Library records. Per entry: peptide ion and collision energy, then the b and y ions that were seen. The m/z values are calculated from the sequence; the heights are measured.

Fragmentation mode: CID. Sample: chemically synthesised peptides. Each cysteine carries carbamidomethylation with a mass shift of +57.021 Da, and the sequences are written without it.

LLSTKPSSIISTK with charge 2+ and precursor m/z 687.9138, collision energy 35
227.175 : 440 [b_2+]
248.160 : 138 [y_2+]
314.207 : 138 [b_3+]
335.193 : 576 [y_3+]
364.221 : 9 [b_7++]
368.216 : 22 [y_7++]
415.255 : 217 [b_4+]
448.277 : 327 [y_4+]
464.279 : 42 [b_9++]
480.790 : 465 [y_9++]
531.314 : 267 [y_10++]
543.350 : 496 [b_5+]
561.361 : 99 [y_5+]
564.337 : 47 [b_11++]
574.830 : 4177 [y_11++]
614.861 : 85 [b_12++]
631.372 : 1005 [y_12++]
640.403 : 145 [b_6+]
648.393 : 217 [y_6+]
727.435 : 91 [b_7+]
735.425 : 245 [y_7+]
814.467 : 569 [b_8+]
832.477 : 9999 [y_8+]
927.551 : 428 [b_9+]
960.572 : 945 [y_9+]
1040.635 : 700 [b_10+]
1061.620 : 578 [y_10+]
1127.667 : 275 [b_11+]
1148.652 : 1507 [y_11+]
1228.715 : 337 [b_12+]
1261.736 : 25 [y_12+]

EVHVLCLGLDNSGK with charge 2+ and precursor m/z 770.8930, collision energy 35
229.118 : 31 [b_2+]
291.166 : 198 [y_3+]
366.177 : 2734 [b_3+]
402.217 : 67 [y_8++]
405.209 : 1355 [y_4+]
426.226 : 43 [b_7++]
465.246 : 2453 [b_4+]
482.232 : 51 [y_9++]
511.279 : 112 [b_9++]
520.236 : 1366 [y_5+]
538.774 : 72 [y_10++]
578.330 : 1986 [b_5+]
588.308 : 309 [y_11++]
633.320 : 1940 [y_6+]
656.838 : 9999 [y_12++]
669.330 : 114 [b_12++]
690.342 : 4477 [y_7+]
697.840 : 147 [b_13++]
706.372 : 2130 [y_13++]
738.360 : 3662 [b_6+]
803.426 : 2273 [y_8+]
851.444 : 1821 [b_7+]
908.466 : 2099 [b_8+]
963.456 : 5771 [y_9+]
1021.550 : 675 [b_9+]
1076.541 : 9501 [y_10+]
1136.577 : 976 [b_10+]
1175.609 : 2898 [y_11+]
1250.620 : 253 [b_11+]
1312.668 : 252 [y_12+]
1337.652 : 189 [b_12+]
1394.673 : 264 [b_13+]
1411.736 : 67 [y_13+]

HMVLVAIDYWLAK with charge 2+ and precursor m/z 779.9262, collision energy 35
269.107 : 4074 [b_2+]
326.186 : 73 [b_6++]
331.234 : 772 [y_3+]
368.175 : 2158 [b_3+]
440.241 : 53 [b_8++]
481.259 : 5004 [b_4+]
490.266 : 213 [y_8++]
517.313 : 1229 [y_4+]
580.328 : 5229 [b_5+]
596.342 : 324 [y_10++]
651.365 : 3437 [b_6+]
671.355 : 1417 [b_11++]
680.377 : 3557 [y_5+]
711.397 : 737 [y_12++]
764.449 : 2228 [b_7+]
795.404 : 2467 [y_6+]
879.476 : 3332 [b_8+]
908.488 : 3501 [y_7+]
979.525 : 8388 [y_8+]
1042.539 : 1500 [b_9+]
1078.593 : 6039 [y_9+]
1191.677 : 6742 [y_10+]
1228.618 : 759 [b_10+]
1290.746 : 9999 [y_11+]
1341.702 : 715 [b_11+]
1412.740 : 1045 [b_12+]
1421.786 : 1926 [y_12+]

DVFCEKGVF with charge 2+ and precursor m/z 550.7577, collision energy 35
166.086 : 1788 [y_1+]
215.103 : 627 [b_2+]
225.639 : 6 [y_4++]
265.155 : 158 [y_2+]
290.160 : 23 [y_5++]
322.176 : 68 [y_3+]
362.171 : 419 [b_3+]
370.176 : 28 [y_6++]
390.173 : 19 [b_6++]
418.684 : 197 [b_7++]
443.710 : 6098 [y_7++]
450.271 : 268 [y_4+]
468.218 : 2209 [b_8++]
493.244 : 109 [y_8++]
522.202 : 426 [b_4+]
579.314 : 616 [y_5+]
651.244 : 229 [b_5+]
739.344 : 1423 [y_6+]
779.339 : 252 [b_6+]
836.361 : 928 [b_7+]
886.413 : 2568 [y_7+]
935.429 : 9999 [b_8+]
985.481 : 9 [y_8+]

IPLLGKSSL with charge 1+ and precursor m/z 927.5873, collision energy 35
306.166 : 282 [y_3+]
324.228 : 2173 [b_3+]
434.261 : 1049 [y_4+]
437.312 : 1604 [b_4+]
491.282 : 2798 [y_5+]
494.334 : 2167 [b_5+]
604.366 : 3527 [y_6+]
622.429 : 9999 [b_6+]
709.461 : 4087 [b_7+]
717.451 : 1494 [y_7+]
796.493 : 6323 [b_8+]
814.503 : 4314 [y_8+]

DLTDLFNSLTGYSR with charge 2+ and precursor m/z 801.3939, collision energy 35
229.118 : 119 [b_2+]
262.151 : 1963 [y_2+]
330.166 : 550 [b_3+]
392.203 : 34 [y_7++]
425.214 : 975 [y_3+]
445.193 : 1526 [b_4+]
449.225 : 70 [y_8++]
482.236 : 4338 [y_4+]
558.277 : 3322 [b_5+]
579.301 : 301 [y_10++]
583.283 : 6293 [y_5+]
636.815 : 437 [y_11++]
687.338 : 5087 [y_12++]
696.367 : 2229 [y_6+]
705.345 : 4270 [b_6+]
743.880 : 479 [y_13++]
783.400 : 9999 [y_7+]
819.388 : 1410 [b_7+]
897.442 : 6503 [y_8+]
906.420 : 1255 [b_8+]
1019.504 : 2510 [b_9+]
1044.511 : 7226 [y_9+]
1120.552 : 1960 [b_10+]
1157.595 : 1337 [y_10+]
1177.573 : 388 [b_11+]
1272.622 : 1146 [y_11+]
1340.637 : 3227 [b_12+]
1373.670 : 416 [y_12+]
1427.669 : 384 [b_13+]

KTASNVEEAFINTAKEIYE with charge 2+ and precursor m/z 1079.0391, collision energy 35
301.187 : 12 [b_3+]
311.124 : 152 [y_2+]
388.219 : 138 [b_4+]
424.208 : 118 [y_3+]
465.730 : 36 [b_9++]
502.262 : 243 [b_5+]
539.264 : 127 [b_10++]
553.250 : 177 [y_4+]
601.330 : 869 [b_6+]
614.316 : 82 [y_10++]
652.828 : 103 [b_12++]
681.345 : 1315 [y_5+]
703.352 : 286 [b_13++]
714.356 : 212 [y_12++]
730.373 : 1188 [b_7+]
738.870 : 129 [b_14++]
752.383 : 997 [y_6+]
802.918 : 842 [b_15++]
828.412 : 80 [y_14++]
853.430 : 1071 [y_7+]
859.416 : 1832 [b_8+]
867.439 : 5766 [b_16++]
885.433 : 132 [y_15++]
923.981 : 9999 [b_17++]
930.453 : 2649 [b_9+]
964.468 : 53 [y_17++]
967.473 : 2484 [y_8+]
1005.513 : 7514 [b_18++]
1014.992 : 792 [y_18++]
1077.521 : 4 [b_10+]
1080.557 : 261 [y_9+]
1190.605 : 4665 [b_11+]
1227.626 : 1539 [y_10+]
1298.663 : 1393 [y_11+]
1304.648 : 1532 [b_12+]
1405.696 : 1146 [b_13+]
1427.705 : 1175 [y_12+]
1476.733 : 2364 [b_14+]
1556.748 : 1186 [y_13+]
1604.828 : 735 [b_15+]
1655.816 : 363 [y_14+]
1733.870 : 179 [b_16+]
1769.859 : 208 [y_15+]
1846.954 : 109 [b_17+]
1856.891 : 337 [y_16+]
1927.928 : 304 [y_17+]

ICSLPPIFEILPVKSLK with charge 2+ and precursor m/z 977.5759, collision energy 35
274.122 : 53 [b_2+]
347.229 : 162 [y_3+]
361.154 : 361 [b_3+]
449.310 : 43 [y_8++]
474.238 : 207 [b_4+]
475.324 : 193 [y_4+]
513.832 : 16 [y_9++]
571.291 : 66 [b_5+]
574.392 : 104 [y_5+]
587.366 : 140 [y_10++]
668.344 : 149 [b_6+]
671.445 : 1378 [y_6+]
692.434 : 155 [y_12++]
740.961 : 9999 [y_13++]
781.428 : 323 [b_7+]
784.529 : 589 [y_7+]
797.503 : 514 [y_14++]
804.465 : 121 [b_14++]
841.019 : 951 [y_15++]
847.981 : 151 [b_15++]
897.613 : 617 [y_8+]
904.523 : 277 [b_16++]
921.034 : 370 [y_16++]
928.496 : 573 [b_8+]
1026.656 : 628 [y_9+]
1057.539 : 214 [b_9+]
1170.623 : 286 [b_10+]
1173.724 : 867 [y_10+]
1283.707 : 386 [b_11+]
1286.808 : 248 [y_11+]
1380.760 : 116 [b_12+]
1383.861 : 1083 [y_12+]
1479.828 : 150 [b_13+]
1480.914 : 7870 [y_13+]
1593.998 : 189 [y_14+]
1607.923 : 124 [b_14+]
1681.030 : 590 [y_15+]
1694.955 : 90 [b_15+]
1808.039 : 140 [b_16+]

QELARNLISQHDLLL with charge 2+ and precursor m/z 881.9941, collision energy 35
258.108 : 10 [b_2+]
358.270 : 38 [y_3+]
371.193 : 52 [b_3+]
413.227 : 16 [y_7++]
413.233 : 16 [b_7++]
442.230 : 38 [b_4+]
473.297 : 23 [y_4+]
513.291 : 36 [b_9++]
526.311 : 108 [y_9++]
577.320 : 46 [b_10++]
583.332 : 88 [y_10++]
598.331 : 179 [b_5+]
610.356 : 758 [y_5+]
645.849 : 687 [b_11++]
661.383 : 81 [y_11++]
703.363 : 4650 [b_12++]
712.374 : 227 [b_6+]
738.414 : 361 [y_6+]
753.444 : 773 [y_13++]
759.905 : 7397 [b_13++]
816.447 : 9999 [b_14++]
825.446 : 2358 [y_7+]
825.458 : 2358 [b_7+]
938.531 : 2844 [y_8+]
938.542 : 2844 [b_8+]
1025.574 : 476 [b_9+]
1051.615 : 101 [y_9+]
1153.632 : 1008 [b_10+]
1165.658 : 142 [y_10+]
1290.691 : 184 [b_11+]
1321.759 : 70 [y_11+]
1392.796 : 116 [y_12+]
1405.718 : 71 [b_12+]
1505.880 : 40 [y_13+]
1518.802 : 33 [b_13+]

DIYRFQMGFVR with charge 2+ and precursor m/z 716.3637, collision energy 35
229.118 : 69 [b_2+]
274.187 : 88 [y_2+]
305.163 : 26 [y_5++]
348.179 : 13 [b_5++]
369.192 : 22 [y_6++]
392.182 : 56 [b_3+]
412.208 : 22 [b_6++]
421.256 : 89 [y_3+]
478.277 : 497 [y_4+]
506.239 : 87 [b_8++]
520.777 : 214 [y_8++]
548.283 : 354 [b_4+]
579.774 : 76 [b_9++]
602.308 : 608 [y_9++]
609.318 : 663 [y_5+]
629.308 : 101 [b_10++]
658.850 : 9999 [y_10++]
695.351 : 497 [b_5+]
737.376 : 563 [y_6+]
823.410 : 366 [b_6+]
884.445 : 1836 [y_7+]
954.450 : 306 [b_7+]
1011.472 : 450 [b_8+]
1040.546 : 34 [y_8+]
1158.540 : 730 [b_9+]
1203.609 : 10 [y_9+]
1257.609 : 663 [b_10+]
1316.693 : 2 [y_10+]